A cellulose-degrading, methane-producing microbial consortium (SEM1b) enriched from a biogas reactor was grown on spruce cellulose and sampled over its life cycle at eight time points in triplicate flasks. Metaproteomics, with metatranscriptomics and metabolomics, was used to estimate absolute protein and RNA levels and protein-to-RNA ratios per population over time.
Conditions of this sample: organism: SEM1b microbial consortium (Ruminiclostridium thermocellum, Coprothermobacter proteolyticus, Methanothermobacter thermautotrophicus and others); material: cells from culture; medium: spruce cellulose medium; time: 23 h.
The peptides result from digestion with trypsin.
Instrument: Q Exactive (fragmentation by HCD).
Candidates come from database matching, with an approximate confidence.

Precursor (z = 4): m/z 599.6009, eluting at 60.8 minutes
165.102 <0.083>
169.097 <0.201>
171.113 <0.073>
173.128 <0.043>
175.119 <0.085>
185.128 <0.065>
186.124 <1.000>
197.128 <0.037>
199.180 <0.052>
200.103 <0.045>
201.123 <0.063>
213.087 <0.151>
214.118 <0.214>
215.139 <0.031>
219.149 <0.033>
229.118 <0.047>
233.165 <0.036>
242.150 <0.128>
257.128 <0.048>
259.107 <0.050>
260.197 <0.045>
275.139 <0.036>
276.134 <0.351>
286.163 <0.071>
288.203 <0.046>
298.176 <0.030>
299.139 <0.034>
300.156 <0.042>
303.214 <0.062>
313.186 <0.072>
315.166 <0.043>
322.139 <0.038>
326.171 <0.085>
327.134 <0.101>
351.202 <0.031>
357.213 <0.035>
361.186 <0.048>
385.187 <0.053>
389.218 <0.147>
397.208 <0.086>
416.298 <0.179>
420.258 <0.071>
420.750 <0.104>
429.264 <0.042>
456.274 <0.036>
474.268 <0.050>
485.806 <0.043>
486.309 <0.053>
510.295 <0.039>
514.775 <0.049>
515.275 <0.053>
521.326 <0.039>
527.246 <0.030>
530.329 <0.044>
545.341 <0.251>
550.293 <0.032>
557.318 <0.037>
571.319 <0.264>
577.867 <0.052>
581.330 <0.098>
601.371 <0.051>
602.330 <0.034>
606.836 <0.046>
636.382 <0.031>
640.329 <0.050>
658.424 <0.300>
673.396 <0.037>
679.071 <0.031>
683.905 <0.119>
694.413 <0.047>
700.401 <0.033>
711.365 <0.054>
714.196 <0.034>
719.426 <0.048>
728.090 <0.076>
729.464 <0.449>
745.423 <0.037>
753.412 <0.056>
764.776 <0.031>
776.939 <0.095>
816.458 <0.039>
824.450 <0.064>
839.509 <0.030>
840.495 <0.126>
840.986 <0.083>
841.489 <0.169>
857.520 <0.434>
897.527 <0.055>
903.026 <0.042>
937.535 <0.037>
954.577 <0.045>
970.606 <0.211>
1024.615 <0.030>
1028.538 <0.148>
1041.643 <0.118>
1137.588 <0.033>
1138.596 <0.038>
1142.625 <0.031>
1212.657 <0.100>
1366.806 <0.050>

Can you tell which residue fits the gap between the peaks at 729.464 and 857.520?
The match is glutamine (Q): gap 128.056, residue mass 128.059.

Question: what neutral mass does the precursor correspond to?
Subtract 1.00728 from the m/z and multiply the result by 4: 2394.374 Da.

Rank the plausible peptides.
NVFQIIKDAPDIALQAIELRK
Match confidence: very strong

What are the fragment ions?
[(169.097, "int. AP"), (185.128, "int. IA"), (186.124, "a2"), (200.103, "int. QA"), (201.123, "int. DI-28"), (213.087, "int. PD"), (214.118, "b2"), (229.118, "int. DI"), (242.150, "int. QI"), (276.134, "int. FQ"), (300.156, "int. DIA"), (303.214, "y2"), (313.186, "int. ALQ"), (315.166, "int. KDA"), (326.171, "int. PDI"), (357.213, "int. IKD"), (361.186, "b3"), (389.218, "int. FQI"), (397.208, "int. APDI"), (416.298, "y3"), (420.258, "y7-18^2+"), (420.750, "y7-17^2+"), (429.264, "y7^2+"), (456.274, "y12^3+"), (485.806, "y8^2+"), (486.309, "y8^2+ isotope"), (510.295, "int. PDIAL"), (521.326, "y9^2+"), (545.341, "y4"), (577.867, "y10^2+"), (602.330, "b5"), (636.382, "y17^3+"), (658.424, "y5"), (679.071, "y18^3+"), (683.905, "y12^2+"), (719.426, "y13^2+"), (728.090, "y19^3+"), (729.464, "y6"), (776.939, "y14^2+"), (839.509, "y7-18"), (840.495, "y7-17"), (840.986, "y15^2+"), (857.520, "y7"), (897.527, "y16^2+"), (970.606, "y8"), (1024.615, "y9-17"), (1041.643, "y9"), (1366.806, "y12")]

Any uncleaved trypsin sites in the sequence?
Number missed: 2, directly after K7 and R20.

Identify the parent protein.
F420-non-reducing hydrogenase subunit A (mvhA, Q50783, Methanothermobacter thermautotrophicus), residues 129 to 149.

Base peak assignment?
m/z 186.124 corresponds to a2, i.e. the first 2 residues (NV), charge 1+, minus CO.

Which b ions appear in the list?
b2, b3 and b5.